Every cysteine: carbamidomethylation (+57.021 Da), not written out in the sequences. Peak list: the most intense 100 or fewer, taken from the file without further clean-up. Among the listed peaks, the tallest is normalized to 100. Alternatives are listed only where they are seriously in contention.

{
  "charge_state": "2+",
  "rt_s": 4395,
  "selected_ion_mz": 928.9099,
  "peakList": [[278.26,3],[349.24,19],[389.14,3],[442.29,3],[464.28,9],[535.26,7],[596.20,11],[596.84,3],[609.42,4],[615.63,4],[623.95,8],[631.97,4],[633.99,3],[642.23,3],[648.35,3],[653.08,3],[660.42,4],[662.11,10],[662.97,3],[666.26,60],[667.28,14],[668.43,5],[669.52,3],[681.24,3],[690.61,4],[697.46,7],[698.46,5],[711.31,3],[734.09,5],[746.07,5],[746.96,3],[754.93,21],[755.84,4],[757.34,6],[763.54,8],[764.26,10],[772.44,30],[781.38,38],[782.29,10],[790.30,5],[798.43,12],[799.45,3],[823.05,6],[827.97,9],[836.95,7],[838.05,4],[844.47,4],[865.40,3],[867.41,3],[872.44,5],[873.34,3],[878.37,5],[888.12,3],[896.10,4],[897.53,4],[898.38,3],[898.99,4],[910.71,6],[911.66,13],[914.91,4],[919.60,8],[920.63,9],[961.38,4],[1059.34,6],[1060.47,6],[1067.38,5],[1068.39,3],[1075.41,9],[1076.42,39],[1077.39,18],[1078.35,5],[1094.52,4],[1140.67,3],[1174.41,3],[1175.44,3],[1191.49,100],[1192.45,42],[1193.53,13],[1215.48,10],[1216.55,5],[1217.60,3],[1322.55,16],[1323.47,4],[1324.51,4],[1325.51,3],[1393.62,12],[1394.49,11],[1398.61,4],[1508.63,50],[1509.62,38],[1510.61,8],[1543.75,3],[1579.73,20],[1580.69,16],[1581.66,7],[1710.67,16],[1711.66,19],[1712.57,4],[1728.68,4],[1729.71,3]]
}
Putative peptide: LAEQAERYDDMADAMK [very strong, 99%]
Modifications: none; Calculated monoisotopic mass: 1855.8080 Da; Explained intensity: 70%; Bonds covered: 14 of 15; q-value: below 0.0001; Protein: 14-3-3 protein zeta (CGI_10014966, K1P9N7); Protein positions: 14-29; Observed mass: 1855.805 Da
Marked peaks: y2 at 278.26, y3 at 349.24, b4 at 442.29, y4 at 464.28, y5 at 535.26, b10++ at 596.20, b6 at 642.23, y6-H2O at 648.35, y6 at 666.26, y6 isotope at 667.28, b13++ at 754.93, y7-NH3 at 764.26, y13++ at 772.44, y7 or b7-NH3 at 781.38, b7 at 798.43, b7 isotope at 799.45, y14-H2O++ at 827.97, y14++ at 836.95, y15++ at 872.44, y8-H2O at 878.37, b8 at 961.38, b9 at 1076.42, b9 isotope at 1077.39, b10-NH3 at 1174.41, b10 at 1191.49, b10 isotope at 1192.45, y10 at 1215.48, y10 isotope at 1216.55, b11 at 1322.55, b11 isotope at 1323.47, b12 at 1393.62, b12 isotope at 1394.49, y12-NH3 at 1398.61, b13 at 1508.63, b13 isotope at 1509.62, y13 at 1543.75, b14 at 1579.73, b14 isotope at 1580.69, b15 at 1710.67, b15 isotope at 1711.66

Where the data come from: The specimen is from Magallana gigas. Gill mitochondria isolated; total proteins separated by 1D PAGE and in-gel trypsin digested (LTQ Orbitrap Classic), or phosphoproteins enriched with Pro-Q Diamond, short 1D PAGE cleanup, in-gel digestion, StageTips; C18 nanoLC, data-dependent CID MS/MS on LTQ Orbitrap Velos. Recorded for this sample: material: gill mitochondria; extract: phosphoprotein-enriched mitochondrial proteins. For digestion, trypsin was used. The data were collected using CID fragmentation. Fragments were measured at unit resolution, so match them within 0.5 m/z.